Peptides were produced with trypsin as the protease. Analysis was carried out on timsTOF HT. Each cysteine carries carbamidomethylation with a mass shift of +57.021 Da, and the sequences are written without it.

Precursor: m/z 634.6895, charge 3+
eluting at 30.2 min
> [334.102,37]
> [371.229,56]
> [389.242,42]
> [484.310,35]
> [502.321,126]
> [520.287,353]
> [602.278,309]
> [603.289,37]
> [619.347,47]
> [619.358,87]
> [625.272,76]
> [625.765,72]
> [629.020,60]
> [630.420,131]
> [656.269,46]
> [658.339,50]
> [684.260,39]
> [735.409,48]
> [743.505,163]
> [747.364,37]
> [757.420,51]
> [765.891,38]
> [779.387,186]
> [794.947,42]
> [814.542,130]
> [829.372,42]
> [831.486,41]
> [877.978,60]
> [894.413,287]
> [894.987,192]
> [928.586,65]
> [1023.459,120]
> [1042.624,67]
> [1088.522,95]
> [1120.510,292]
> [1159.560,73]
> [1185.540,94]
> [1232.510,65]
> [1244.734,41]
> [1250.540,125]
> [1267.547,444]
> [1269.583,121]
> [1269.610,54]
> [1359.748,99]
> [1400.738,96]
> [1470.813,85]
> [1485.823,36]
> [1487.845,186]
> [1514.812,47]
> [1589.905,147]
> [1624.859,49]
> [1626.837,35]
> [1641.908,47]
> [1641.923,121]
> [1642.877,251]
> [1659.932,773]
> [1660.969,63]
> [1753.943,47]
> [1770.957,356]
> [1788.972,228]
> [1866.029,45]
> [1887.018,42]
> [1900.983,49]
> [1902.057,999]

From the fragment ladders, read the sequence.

The 3+ precursor ion, m/z 634.6895, has neutral mass 1901.047 Da.

Stepping through the y ions from the C-terminus, beginning from water plus a proton (19.018):
y? 389.242: +370.224 = a gap, not read here
y? 502.321: +113.079 = L/I
y? 630.420: +128.099 = K
y? 743.505: +113.085 = L/I
y? 814.542: +71.037 = A
y? 928.586: +114.044 = N
y? 1042.624: +114.038 = N
y? 1244.734: +202.110 = a gap consistent with T + T
y? 1359.748: +115.014 = D
y? 1487.845: +128.097 = K
y? 1659.932: +172.087 = a gap, perhaps A + T
y? 1788.972: +129.040 = E
Subtracting the last y ion from MH+: 113.08 = L/I

b ions, from the N-terminus, starting at a proton (1.007):
b? 658.339: +657.332 = a gap, not read here
b? 1088.522: +430.183 = a gap, not read here
b? 1159.560: +71.038 = A
b? 1400.738: +241.178 = a gap, perhaps K + L/I
b? 1642.877: +242.139 = a gap, perhaps E + L/I, or K + N
Remaining mass between the last b ion and MH+ - H2O: 241.17 = a gap, perhaps K + L/I

b 1642.877 plus y 389.242 differs from the neutral mass plus two protons by 129.06 = E

The steps fix LE{172.087}KD{202.110}NNALKLE{241.17}, where a mass stands for residues that they leave open. L is written for L/I.

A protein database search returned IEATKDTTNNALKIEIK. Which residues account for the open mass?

172.087 Da is AT, whose residues add up to 172.085.
202.110 Da is TT, whose residues add up to 202.095.
241.17 Da is IK, whose residues add up to 241.179.
Its calculated mass is 1901.047 Da, and the precursor gives 1901.047.

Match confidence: confident, 99%
Peak assignments: y3-H2O 371.229; y3 389.242; y4-H2O 484.310; y4 502.321; parent-NH3^3 629.020; y5 630.420; b6 658.339; y13-H2O^2 735.409; y6 743.505; b14^2 757.420; y14^2 794.947; y7 814.542; y16^2 894.987; y8 928.586; y9 1042.624; b10 1088.522; b11 1159.560; y11 1244.734; y12 1359.748; b13 1400.738; y13-NH3 1470.813; y13 1487.845; b15-H2O 1624.859; y15-H2O 1641.923; b15 1642.877; y15 1659.932; y16-H2O 1770.957; y16 1788.972; parent 1902.057